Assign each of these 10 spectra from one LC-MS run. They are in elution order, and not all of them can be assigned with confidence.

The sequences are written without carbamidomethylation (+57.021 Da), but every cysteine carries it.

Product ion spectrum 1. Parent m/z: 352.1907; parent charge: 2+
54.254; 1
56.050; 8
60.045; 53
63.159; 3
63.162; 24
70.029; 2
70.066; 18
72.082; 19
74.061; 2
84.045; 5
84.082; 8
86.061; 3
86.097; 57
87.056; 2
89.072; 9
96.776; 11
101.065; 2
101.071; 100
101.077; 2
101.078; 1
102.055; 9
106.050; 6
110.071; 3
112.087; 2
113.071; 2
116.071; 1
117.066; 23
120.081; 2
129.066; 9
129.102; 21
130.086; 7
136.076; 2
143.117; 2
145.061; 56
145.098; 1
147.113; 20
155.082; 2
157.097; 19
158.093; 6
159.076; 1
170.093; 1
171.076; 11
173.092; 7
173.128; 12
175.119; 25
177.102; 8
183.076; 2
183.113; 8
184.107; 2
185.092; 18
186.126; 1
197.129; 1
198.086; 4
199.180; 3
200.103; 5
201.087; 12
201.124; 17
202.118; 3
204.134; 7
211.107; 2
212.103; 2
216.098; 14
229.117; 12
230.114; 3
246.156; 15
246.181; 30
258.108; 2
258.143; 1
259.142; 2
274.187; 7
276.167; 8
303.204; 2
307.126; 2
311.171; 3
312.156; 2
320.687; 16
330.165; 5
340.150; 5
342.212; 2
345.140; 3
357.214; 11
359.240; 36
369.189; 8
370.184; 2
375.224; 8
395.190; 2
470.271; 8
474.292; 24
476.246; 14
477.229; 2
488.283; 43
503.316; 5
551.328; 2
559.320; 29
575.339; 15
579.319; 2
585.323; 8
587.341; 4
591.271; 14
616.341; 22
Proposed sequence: SGAELAR
Chance of being right: 99%
Matched peaks:
60.045	a1
84.045	imm(E-H2O)
86.097	imm(L/I)
102.055	imm(E)
112.087	imm(R-NH3)
117.066	a2
145.061	b2
158.093	y1-NH3
175.119	y1
198.086	b3-H2O
216.098	b3
246.156	y2
258.108	GAE internal
342.212	y3-NH3
345.140	b4
359.240	y3
470.271	y4-H2O
488.283	y4
559.320	y5
616.341	y6

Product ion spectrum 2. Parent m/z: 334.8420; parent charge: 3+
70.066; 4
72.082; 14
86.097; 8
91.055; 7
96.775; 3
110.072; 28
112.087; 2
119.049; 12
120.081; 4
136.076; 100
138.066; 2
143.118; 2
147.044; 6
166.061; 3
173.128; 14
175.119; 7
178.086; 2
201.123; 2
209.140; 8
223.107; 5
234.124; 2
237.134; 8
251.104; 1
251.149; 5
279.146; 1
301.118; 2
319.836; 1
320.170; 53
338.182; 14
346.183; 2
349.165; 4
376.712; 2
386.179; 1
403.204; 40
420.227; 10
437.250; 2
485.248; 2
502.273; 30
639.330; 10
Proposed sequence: YSIHVGGNR
Chance of being right: 99%
Matched peaks:
72.082	imm(V)
86.097	imm(L/I)
110.072	imm(H)
112.087	imm(R-NH3)
136.076	imm(Y)
173.128	SI-CO internal
175.119	y1
201.123	SI internal
209.140	HV-CO internal
223.107	a2
237.134	HV internal
251.104	b2
251.149	IH internal
320.170	y6²⁺
338.182	SIH internal
346.183	y3
376.712	y7²⁺
386.179	y4-NH3
403.204	y4
420.227	y8²⁺
437.250	SIHV internal
485.248	y5-NH3
502.273	y5
639.330	y6

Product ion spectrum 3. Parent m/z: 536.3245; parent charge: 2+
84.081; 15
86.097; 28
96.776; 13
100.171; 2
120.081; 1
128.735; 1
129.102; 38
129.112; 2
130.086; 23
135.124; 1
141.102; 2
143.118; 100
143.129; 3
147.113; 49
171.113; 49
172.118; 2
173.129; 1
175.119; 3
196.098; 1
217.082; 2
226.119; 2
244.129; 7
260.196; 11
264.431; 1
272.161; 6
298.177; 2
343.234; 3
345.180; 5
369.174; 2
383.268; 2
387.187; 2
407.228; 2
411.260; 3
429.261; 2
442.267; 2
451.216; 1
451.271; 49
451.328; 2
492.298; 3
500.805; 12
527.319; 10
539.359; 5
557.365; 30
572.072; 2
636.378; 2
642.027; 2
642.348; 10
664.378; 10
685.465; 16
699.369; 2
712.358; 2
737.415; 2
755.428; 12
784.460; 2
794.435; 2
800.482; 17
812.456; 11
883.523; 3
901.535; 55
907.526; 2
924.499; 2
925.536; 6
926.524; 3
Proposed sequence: AVTDKPSIIK
Chance of being right: 50%
Could also be: AVTDKPSLIK (50%)
I/L variants: identical fragment masses.
Matched peaks for the first candidate:
84.081	imm(K-NH3)
86.097	imm(L/I)
129.102	y1-H2O
130.086	y1-NH3
143.118	a2
147.113	y1
171.113	b2
172.118	b2 isotope
217.082	TD internal
244.129	DK internal
260.196	y2
272.161	b3
298.177	PSI internal
343.234	y6²⁺
345.180	TDK internal
369.174	b4-H2O
387.187	b4
411.260	PSII internal
442.267	y8-H2O²⁺
451.271	y8²⁺
492.298	y9-NH3²⁺
500.805	y9²⁺
527.319	prec-H2O²⁺
539.359	y5-H2O
557.365	y5
685.465	y6
699.369	b7
784.460	a8
794.435	b8-H2O
800.482	y7
812.456	b8
883.523	y8-H2O
901.535	y8
907.526	b9-H2O
925.536	b9

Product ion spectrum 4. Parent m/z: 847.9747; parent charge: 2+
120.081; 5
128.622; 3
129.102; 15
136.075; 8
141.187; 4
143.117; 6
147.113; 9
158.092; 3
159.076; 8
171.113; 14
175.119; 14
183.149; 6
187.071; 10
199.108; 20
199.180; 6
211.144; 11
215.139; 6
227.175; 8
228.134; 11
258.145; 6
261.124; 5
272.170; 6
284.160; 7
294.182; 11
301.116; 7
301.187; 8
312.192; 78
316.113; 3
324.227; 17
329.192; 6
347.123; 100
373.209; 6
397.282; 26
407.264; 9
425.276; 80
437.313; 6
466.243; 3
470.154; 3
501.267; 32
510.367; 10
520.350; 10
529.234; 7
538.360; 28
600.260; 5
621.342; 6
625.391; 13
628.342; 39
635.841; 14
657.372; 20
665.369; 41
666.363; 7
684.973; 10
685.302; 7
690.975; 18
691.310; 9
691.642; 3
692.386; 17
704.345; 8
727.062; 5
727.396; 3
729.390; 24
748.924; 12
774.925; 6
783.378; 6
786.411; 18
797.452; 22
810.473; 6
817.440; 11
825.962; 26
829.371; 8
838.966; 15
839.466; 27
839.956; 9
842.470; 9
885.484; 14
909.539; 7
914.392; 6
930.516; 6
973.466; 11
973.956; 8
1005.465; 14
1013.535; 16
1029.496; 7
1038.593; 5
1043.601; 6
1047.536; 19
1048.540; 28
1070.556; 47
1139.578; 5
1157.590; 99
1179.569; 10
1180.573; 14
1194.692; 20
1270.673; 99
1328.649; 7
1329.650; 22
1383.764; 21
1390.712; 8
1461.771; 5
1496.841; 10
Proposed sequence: TPLIISGQVERPQEK
Chance of being right: 99%
Matched peaks:
129.102	y1-H2O
147.113	y1
171.113	a2
183.149	PL-CO internal
199.108	b2
199.180	LI-CO internal
211.144	PL internal
227.175	LI internal
228.134	QV internal
258.145	y2-H2O
294.182	b3-H2O
312.192	b3
324.227	PLI internal
397.282	a4
407.264	b4-H2O
425.276	b4
437.313	PLII internal
501.267	y4
510.367	a5
520.350	b5-H2O
538.360	b5
625.391	b6
635.841	y11²⁺
657.372	y5
692.386	y12²⁺
748.924	y13²⁺
774.925	b14²⁺
786.411	y6
797.452	y14²⁺
810.473	b8
838.966	prec-H2O²⁺
839.466	prec-NH3²⁺
885.484	y7
909.539	b9
1013.535	y8
1038.593	b10
1070.556	y9
1139.578	y10-H2O
1157.590	y10
1194.692	b11
1270.673	y11
1383.764	y12
1496.841	y13

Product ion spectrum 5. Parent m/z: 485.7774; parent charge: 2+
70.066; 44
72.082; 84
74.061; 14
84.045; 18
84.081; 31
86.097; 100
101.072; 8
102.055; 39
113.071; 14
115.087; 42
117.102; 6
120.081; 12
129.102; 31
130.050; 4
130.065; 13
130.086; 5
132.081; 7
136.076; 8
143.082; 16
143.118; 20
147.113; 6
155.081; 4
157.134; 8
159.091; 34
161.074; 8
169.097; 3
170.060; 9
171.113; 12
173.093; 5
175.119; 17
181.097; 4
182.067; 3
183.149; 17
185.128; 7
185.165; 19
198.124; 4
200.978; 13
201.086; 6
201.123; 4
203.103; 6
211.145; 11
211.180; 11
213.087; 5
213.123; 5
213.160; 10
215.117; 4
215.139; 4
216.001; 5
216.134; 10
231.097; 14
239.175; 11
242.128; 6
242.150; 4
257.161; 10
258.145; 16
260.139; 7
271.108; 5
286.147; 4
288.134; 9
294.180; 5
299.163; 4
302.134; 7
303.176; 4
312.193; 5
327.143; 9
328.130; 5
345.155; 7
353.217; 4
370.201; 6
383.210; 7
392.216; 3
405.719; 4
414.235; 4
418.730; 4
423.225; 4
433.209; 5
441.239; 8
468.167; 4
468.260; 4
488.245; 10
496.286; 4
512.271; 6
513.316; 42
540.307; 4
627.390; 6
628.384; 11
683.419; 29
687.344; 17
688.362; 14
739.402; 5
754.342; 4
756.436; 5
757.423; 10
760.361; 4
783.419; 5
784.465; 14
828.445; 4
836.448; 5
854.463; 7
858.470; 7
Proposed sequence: WTGIPLQR
Chance of being right: 99%
Matched peaks:
70.066	imm(P)
74.061	imm(T)
84.045	imm(Q-NH3)
86.097	imm(L/I)
101.072	imm(Q)
159.091	imm(W)
175.119	y1
257.161	y4²⁺
260.139	a2
286.147	y2-NH3
288.134	b2
303.176	y2
327.143	b3-H2O
345.155	b3
496.286	y4-NH3
513.316	y4
683.419	y6
784.465	y7

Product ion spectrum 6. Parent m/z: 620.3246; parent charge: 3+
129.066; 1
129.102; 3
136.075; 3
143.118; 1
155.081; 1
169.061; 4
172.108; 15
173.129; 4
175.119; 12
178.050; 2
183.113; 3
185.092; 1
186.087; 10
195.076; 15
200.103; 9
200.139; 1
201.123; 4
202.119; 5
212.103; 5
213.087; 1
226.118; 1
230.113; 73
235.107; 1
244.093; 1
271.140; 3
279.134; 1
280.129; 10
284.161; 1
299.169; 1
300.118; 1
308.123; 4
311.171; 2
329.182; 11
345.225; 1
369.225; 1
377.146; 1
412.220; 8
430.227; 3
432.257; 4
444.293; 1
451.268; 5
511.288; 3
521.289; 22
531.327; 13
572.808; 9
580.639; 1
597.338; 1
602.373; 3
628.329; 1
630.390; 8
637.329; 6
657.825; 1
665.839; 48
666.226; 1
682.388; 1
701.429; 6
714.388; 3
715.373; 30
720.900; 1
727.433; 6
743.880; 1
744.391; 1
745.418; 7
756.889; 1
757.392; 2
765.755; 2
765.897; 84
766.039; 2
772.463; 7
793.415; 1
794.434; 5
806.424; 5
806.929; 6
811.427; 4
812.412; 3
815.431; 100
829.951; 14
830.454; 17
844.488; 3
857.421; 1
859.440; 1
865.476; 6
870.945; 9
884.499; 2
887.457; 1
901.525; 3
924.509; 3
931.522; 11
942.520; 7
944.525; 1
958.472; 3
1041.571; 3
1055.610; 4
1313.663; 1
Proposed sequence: TQVTVGENEGIESALRR
Chance of being right: 99%
Matched peaks:
173.129	VT-CO internal
175.119	y1
183.113	VT-H2O internal
201.123	VT internal
202.119	a2
212.103	b2-H2O
213.087	b2-NH3
230.113	b2
244.093	EN internal
311.171	b3-H2O
329.182	b3
412.220	b4-H2O
430.227	b4
451.268	y8²⁺
511.288	b5-H2O
572.808	y10²⁺
602.373	y5
628.329	y11-H2O²⁺
637.329	y11²⁺
665.839	y12²⁺
714.388	y6-NH3
756.889	y14-H2O²⁺
757.392	y14-H2O²⁺ isotope
765.897	y14²⁺
806.424	y15-H2O²⁺
806.929	y15-H2O²⁺ isotope
815.431	y15²⁺
870.945	y16-NH3²⁺
884.499	y8-NH3
901.525	y8

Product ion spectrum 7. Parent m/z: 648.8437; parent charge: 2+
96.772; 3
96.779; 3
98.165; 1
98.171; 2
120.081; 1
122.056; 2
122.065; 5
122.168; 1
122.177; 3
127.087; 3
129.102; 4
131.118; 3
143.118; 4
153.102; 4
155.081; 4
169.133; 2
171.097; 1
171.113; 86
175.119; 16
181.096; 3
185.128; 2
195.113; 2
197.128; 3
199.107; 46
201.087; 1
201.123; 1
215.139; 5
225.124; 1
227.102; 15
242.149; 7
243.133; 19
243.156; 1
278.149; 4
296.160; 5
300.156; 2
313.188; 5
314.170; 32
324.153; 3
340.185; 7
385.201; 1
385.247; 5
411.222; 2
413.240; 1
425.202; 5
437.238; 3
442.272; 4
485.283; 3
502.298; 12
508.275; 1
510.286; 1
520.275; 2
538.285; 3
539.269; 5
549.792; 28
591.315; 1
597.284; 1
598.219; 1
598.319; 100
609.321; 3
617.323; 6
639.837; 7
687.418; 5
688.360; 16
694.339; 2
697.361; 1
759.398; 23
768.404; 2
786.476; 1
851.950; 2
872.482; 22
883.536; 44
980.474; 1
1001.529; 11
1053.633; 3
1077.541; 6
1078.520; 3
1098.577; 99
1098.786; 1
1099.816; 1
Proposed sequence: TPPELAADIVDR
Chance of being right: 99%
Matched peaks:
171.113	a2
175.119	y1
181.096	b2-H2O
185.128	LA internal
195.113	PP internal
199.107	b2
215.139	EL-CO internal
225.124	EL-H2O internal
227.102	PE internal
243.133	EL internal
278.149	b3-H2O
296.160	b3
300.156	ADI internal
314.170	ELA internal
324.153	PPE internal
340.185	PEL internal
411.222	PELA internal
425.202	b4
437.238	PPEL internal
502.298	y4
508.275	PPELA internal
520.275	b5-H2O
538.285	b5
549.792	y10²⁺
591.315	b6-H2O
597.284	PELAAD internal
598.319	y11²⁺
609.321	b6
617.323	y5
639.837	prec-H2O²⁺
688.360	y6
759.398	y7
872.482	y8
1001.529	y9
1098.577	y10

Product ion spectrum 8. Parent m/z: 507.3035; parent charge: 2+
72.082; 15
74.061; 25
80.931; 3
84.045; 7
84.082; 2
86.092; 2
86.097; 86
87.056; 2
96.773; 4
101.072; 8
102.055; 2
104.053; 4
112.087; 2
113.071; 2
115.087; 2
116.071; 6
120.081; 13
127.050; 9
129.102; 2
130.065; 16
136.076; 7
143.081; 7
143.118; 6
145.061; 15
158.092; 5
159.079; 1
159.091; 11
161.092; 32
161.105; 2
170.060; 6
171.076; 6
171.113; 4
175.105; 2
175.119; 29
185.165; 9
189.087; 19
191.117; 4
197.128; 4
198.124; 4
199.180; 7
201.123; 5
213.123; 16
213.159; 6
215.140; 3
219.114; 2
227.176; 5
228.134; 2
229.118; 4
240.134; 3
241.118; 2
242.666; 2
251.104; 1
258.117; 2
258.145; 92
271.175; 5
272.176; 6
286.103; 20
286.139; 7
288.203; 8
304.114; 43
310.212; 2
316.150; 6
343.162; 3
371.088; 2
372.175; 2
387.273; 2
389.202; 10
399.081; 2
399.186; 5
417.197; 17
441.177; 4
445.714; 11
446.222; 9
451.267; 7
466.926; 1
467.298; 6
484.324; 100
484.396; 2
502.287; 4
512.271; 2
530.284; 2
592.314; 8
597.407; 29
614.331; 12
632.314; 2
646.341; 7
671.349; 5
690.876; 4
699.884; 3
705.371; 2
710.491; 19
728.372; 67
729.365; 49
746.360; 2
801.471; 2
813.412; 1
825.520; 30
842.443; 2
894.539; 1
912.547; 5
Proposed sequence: TSDILPIVR
Chance of being right: 95%
Matched peaks:
72.082	imm(V)
74.061	a1
86.097	imm(L/I)
112.087	imm(R-NH3)
158.092	y1-NH3
161.092	a2
171.076	b2-H2O
175.119	y1
185.165	IV-CO internal
189.087	b2
199.180	IL-CO internal
201.123	DI-CO internal
213.159	IV internal
227.176	IL internal
229.118	DI internal
242.666	y4²⁺
286.103	b3-H2O
304.114	b3
310.212	PIV internal
316.150	SDI internal
387.273	y3
389.202	a4
399.186	b4-H2O
417.197	b4
467.298	y4-NH3
484.324	y4
502.287	a5
512.271	b5-H2O
530.284	b5
597.407	y5
710.491	y6
825.520	y7
894.539	y8-H2O
912.547	y8

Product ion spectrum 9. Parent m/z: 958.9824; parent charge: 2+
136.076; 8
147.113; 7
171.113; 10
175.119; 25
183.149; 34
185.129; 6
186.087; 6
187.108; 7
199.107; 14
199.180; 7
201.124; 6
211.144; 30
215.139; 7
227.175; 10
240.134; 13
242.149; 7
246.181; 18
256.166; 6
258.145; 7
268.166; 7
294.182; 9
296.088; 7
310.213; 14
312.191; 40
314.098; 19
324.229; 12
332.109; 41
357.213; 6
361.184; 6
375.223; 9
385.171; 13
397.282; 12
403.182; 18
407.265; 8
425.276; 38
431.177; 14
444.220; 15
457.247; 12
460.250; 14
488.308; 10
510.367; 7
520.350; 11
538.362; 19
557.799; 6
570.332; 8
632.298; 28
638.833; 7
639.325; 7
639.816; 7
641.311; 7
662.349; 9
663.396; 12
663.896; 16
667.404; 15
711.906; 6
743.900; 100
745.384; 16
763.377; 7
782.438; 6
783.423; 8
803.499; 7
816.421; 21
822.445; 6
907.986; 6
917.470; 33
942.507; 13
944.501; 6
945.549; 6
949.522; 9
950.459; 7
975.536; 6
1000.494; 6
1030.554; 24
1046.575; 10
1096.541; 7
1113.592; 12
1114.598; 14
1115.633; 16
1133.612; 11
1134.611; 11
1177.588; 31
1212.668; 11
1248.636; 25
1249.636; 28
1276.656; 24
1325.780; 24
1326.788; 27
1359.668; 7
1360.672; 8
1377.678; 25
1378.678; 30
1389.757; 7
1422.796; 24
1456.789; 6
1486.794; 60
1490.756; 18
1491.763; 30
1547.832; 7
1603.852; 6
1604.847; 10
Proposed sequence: ESDVPIVM[Oxidation]LTALGDVADR
Chance of being right: 99%
Matched peaks:
175.119	y1
242.149	ALG internal
310.213	VPI internal
314.098	b3-H2O
332.109	b3
361.184	y3
403.182	a4
431.177	b4
457.247	PIVM[Oxidation] internal
460.250	y4
570.332	PIVM[Oxidation]L internal
632.298	y6
638.833	y12²⁺
641.311	b6
711.906	y14-CH4SO²⁺
743.900	y14²⁺
745.384	y7
816.421	y8
917.470	y9
1000.494	b9
1030.554	y10
1113.592	y11-CH4SO
1114.598	y11-CH4SO isotope
1177.588	y11
1276.656	y12
1422.796	y14-CH4SO
1486.794	y14

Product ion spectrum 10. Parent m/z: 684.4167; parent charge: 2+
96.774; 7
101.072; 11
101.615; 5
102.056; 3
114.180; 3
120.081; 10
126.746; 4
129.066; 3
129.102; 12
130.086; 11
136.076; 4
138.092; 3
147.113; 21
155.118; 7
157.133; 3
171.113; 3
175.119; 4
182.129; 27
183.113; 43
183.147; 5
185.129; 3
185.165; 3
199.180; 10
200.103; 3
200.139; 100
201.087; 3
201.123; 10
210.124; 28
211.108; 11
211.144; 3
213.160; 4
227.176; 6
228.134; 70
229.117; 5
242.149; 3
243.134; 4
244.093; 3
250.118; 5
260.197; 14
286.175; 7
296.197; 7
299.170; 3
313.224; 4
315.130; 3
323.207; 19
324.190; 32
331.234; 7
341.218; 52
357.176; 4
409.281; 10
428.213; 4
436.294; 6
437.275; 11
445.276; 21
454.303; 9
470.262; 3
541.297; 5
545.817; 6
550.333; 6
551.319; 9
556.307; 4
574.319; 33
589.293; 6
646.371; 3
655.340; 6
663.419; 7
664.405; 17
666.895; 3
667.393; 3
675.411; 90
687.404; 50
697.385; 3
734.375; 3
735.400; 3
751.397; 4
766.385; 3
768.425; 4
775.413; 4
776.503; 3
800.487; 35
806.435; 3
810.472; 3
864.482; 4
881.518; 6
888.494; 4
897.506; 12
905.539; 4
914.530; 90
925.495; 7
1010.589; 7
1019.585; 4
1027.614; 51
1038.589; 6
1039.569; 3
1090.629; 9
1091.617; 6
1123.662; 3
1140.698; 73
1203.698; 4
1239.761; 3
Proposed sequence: QVLLNLLENALK
Chance of being right: 99%
Matched peaks:
101.072	a1
102.056	imm(E)
129.102	y1-H2O
130.086	y1-NH3
147.113	y1
157.133	AL-CO internal
185.129	AL internal
185.165	VL-CO internal
199.180	LL-CO internal
200.139	a2
210.124	b2-H2O
211.108	b2-NH3
213.160	VL internal
227.176	LL internal
228.134	b2
243.134	LE internal
244.093	EN internal
260.197	y2
299.170	NAL internal
313.224	a3
315.130	ENA internal
323.207	b3-H2O
324.190	b3-NH3
331.234	y3
341.218	b3
357.176	LEN internal
428.213	LENA internal
436.294	b4-H2O
437.275	b4-NH3
445.276	y4
454.303	b4
470.262	NLLE internal
550.333	b5-H2O
551.319	b5-NH3
556.307	y5-H2O
574.319	y5
663.419	b6-H2O
664.405	b6-NH3
675.411	prec-H2O²⁺
687.404	y6
776.503	b7-H2O
800.487	y7
897.506	y8-NH3
905.539	b8-H2O
914.530	y8
1010.589	y9-NH3
1019.585	b9-H2O
1027.614	y9
1090.629	b10-H2O
1091.617	b10-NH3
1123.662	y10-NH3
1140.698	y10
1239.761	y11

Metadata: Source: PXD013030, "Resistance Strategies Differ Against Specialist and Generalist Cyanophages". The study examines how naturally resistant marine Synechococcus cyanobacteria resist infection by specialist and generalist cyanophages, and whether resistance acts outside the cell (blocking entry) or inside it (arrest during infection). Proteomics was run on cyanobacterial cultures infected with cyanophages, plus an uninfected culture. Sample conditions: organism: Synechococcus; treatment: cyanophage infection. Proteins were cut into peptides with trypsin. Fragmentation by HCD; spectra measured on Q Exactive.